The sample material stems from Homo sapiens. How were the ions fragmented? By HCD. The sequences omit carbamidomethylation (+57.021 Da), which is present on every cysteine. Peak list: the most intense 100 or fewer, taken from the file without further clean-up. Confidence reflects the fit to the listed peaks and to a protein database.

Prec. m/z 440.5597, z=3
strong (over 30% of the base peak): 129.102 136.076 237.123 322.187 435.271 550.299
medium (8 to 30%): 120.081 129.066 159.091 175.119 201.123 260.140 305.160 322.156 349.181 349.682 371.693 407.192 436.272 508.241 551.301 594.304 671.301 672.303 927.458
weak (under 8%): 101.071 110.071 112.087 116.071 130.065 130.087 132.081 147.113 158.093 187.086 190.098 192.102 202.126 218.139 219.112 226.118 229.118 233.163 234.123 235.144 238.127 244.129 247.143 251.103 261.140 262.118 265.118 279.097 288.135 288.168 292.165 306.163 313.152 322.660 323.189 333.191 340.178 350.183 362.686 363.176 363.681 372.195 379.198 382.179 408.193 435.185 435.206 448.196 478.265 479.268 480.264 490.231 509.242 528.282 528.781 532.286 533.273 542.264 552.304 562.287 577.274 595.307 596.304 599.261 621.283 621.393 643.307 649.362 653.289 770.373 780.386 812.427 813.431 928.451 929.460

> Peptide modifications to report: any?
None to report.

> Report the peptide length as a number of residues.
Residues: 10.

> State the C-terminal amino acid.
Arginine, R.

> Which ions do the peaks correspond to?
175.119 = y1, 322.187 = y2, 435.271 = y3, 218.139 = y3++, 550.299 = y4, 649.362 = y5, 812.427 = y6, 927.458 = y7, 528.282 = y8++, 265.118 = b2, 508.241 = b4, 671.301 = b5, 770.373 = b6, 158.093 = y1-NH3, 305.160 = y2-NH3, 532.286 = y4-H2O, 533.273 = y4-NH3, 490.231 = b4-H2O, 653.289 = b5-H2O, 237.123 = a2, 643.307 = a5, 201.123 = int(DL-CO), 229.118 = int(DL), 244.129 = int(KD), 251.103 = int(DY-CO), 279.097 = int(DY), 292.165 = int(YK), 407.192 = int(YKD), 112.087 = imm. R-NH3, 120.081 = imm. F, 136.076 = imm. Y, 202.126 = int(DL-CO) iso1, 238.127 = a2 iso1, 306.163 = y2-NH3 iso1, 323.189 = y2 iso1, 408.193 = int(YKD) iso1, 436.272 = y3 iso1, 509.242 = b4 iso1, 528.781 = y8++ iso1, 551.301 = y4 iso1, 552.304 = y4 iso2, 672.303 = b5 iso1

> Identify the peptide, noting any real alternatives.
TYKDYVDLFR
Probability: 99%
Competing matches: none found